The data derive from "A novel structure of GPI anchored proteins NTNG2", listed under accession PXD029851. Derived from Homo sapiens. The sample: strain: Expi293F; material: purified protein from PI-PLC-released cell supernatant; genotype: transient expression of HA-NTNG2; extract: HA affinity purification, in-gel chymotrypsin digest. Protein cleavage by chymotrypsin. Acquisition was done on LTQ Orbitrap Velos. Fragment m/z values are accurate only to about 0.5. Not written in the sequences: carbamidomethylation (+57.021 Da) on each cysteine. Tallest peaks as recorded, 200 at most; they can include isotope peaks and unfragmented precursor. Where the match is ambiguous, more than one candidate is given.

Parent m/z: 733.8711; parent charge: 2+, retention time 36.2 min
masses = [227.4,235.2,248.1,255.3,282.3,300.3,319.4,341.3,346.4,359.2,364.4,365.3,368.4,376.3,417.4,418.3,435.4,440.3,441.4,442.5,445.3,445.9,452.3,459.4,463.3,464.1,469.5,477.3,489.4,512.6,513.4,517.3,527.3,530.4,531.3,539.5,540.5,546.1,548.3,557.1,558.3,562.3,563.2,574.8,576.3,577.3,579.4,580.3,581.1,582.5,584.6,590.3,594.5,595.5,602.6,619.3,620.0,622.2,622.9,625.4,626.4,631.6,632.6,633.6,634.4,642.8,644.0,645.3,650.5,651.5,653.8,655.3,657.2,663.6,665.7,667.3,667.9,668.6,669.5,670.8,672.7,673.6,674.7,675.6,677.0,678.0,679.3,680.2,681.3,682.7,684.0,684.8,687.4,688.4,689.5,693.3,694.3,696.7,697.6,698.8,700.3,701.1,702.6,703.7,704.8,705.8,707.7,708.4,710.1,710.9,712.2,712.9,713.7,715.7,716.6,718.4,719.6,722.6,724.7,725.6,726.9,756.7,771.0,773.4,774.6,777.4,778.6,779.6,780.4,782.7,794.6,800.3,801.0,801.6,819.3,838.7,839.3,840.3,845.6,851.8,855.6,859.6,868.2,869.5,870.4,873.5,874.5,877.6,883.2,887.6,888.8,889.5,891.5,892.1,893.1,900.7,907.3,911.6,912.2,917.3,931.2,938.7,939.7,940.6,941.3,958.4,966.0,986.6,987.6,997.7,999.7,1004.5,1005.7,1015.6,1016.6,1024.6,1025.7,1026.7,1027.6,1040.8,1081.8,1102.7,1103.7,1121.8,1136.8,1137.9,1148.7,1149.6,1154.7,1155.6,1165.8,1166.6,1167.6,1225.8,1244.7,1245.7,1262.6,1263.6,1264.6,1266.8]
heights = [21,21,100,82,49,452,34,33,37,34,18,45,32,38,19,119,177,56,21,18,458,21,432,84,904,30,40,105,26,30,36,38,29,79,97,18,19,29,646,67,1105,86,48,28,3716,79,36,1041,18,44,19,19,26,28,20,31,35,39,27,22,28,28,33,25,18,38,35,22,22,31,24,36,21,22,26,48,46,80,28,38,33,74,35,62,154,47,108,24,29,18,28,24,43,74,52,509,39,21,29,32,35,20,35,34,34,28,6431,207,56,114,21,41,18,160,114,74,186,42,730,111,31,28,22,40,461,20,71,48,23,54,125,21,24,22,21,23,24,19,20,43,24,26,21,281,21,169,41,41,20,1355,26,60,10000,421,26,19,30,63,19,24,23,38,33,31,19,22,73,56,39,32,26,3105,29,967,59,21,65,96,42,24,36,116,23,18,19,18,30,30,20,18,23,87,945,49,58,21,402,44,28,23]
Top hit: SLVYLPTIQSCW (99%)
Formula: C68H103N15O19S
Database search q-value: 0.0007
Precursor neutral mass: 1465.728 Da
Order not fixed by the main ion series: S1-V3, P6-T7, S10-C11
Identified fragments: y7 891.5, b5 576.3, y8 1004.5, b8 887.6, b5-H2O 558.3, y4 580.3, b9 1015.6, y9 1167.6, b4 463.3, a5 548.3, y5 693.3, b7 774.6, b4-H2O 445.3, b3 300.3, y3 452.3, b11 1262.6, b8-H2O 869.5, b5 isotope 577.3, b9 isotope 1016.6, b11 isotope 1263.6, y5 isotope 694.3, y8 isotope 1005.7, b8-H2O isotope 870.4, y4 isotope 581.1